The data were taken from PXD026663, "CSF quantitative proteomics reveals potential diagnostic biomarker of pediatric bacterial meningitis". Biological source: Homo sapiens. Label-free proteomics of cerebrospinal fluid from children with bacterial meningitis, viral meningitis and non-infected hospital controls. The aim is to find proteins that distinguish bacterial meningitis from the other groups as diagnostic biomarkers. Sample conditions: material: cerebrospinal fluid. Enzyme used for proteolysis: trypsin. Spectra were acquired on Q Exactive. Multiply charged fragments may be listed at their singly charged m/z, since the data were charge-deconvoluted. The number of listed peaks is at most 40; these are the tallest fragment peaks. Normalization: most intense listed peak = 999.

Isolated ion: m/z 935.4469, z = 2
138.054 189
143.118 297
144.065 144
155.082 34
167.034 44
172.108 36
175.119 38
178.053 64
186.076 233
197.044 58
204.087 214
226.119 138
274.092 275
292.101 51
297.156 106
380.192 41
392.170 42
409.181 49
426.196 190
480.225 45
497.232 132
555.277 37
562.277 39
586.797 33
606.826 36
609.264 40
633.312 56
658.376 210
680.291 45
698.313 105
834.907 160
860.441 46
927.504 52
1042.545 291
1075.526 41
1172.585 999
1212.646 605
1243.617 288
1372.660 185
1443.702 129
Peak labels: 175.119 -> y1+ +R, 392.170 -> y3+ +C[Carbamidomethyl]G, 562.277 -> y5+ +GL, 633.312 -> y6+ +A, 860.441 -> y8+ +QV, 1075.526 -> y11+ +GSA, 1172.585 -> y12+ +P, 586.797 -> y12++, 1243.617 -> y13+ +A, 1372.660 -> y14+ +E, 1443.702 -> y15+ +A, 834.907 -> y18++ +PGA, 698.313 -> b9+, 409.181 -> b6-H2O+, 480.225 -> b7-H2O+, 609.264 -> b8-H2O+, 680.291 -> b9-H2O+, 155.082 -> internal PG, 226.119 -> internal PGA, 297.156 -> internal PGAA, 426.196 -> internal PGAAE, 497.232 -> internal PGAAEA
Leading candidate: GGSPGAAEAPGSAQVAGLC[Carbamidomethyl]GR - very strong
Mods: carbamidomethylation on C19
Molecular formula: C75H124N26O28S
Precursor error: -0.4 ppm
Protein: Amyloid beta precursor like protein 1 (APLP1, P51693)
Position in protein: 42-62
Organism: Homo sapiens
Precursor neutral mass: 1868.879 Da
Cleavage: one end was not made by the enzyme